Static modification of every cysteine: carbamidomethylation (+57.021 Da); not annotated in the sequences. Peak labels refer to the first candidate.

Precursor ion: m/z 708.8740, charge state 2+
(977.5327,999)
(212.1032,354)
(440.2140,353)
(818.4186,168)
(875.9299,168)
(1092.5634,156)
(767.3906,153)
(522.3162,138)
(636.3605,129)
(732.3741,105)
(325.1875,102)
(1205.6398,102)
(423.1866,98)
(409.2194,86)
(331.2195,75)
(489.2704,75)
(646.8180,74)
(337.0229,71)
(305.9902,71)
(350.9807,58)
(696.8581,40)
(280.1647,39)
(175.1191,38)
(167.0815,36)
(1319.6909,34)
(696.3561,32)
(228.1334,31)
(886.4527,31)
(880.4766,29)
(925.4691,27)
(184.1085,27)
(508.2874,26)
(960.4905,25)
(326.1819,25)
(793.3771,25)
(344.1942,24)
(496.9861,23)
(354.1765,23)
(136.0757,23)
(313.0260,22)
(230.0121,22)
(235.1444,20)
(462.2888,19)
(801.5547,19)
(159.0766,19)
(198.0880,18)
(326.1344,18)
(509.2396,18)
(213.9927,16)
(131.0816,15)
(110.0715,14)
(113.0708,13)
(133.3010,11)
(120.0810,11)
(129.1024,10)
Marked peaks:
175.1191  y1
522.3162  y4
636.3605  y5
767.3906  y6
880.4766  y7
977.5327  y8
489.2704  y8²⁺
1092.5634  y9
1205.6398  y10
1319.6909  y11
212.1032  b2
325.1875  b3
440.2140  b4
423.1866  b4-NH3
184.1085  a2
228.1334  NL internal
110.0715  imm(H)
Suggested sequence: PNLDPLMNPHIR (confidence 99%)
Mods: none
Chemical formula: C62H101N19O17S
Precursor error: -0.6 ppm
Explained intensity: 65%
Protein: Zinc finger protein-like 1 (ZFPL1, O95159)
Taxon: Homo sapiens
Measured neutral mass: 1415.733 Da
Order not shown by the fragments: P9-I11

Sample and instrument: Taxon: Homo sapiens. The method of fragmentation was HCD.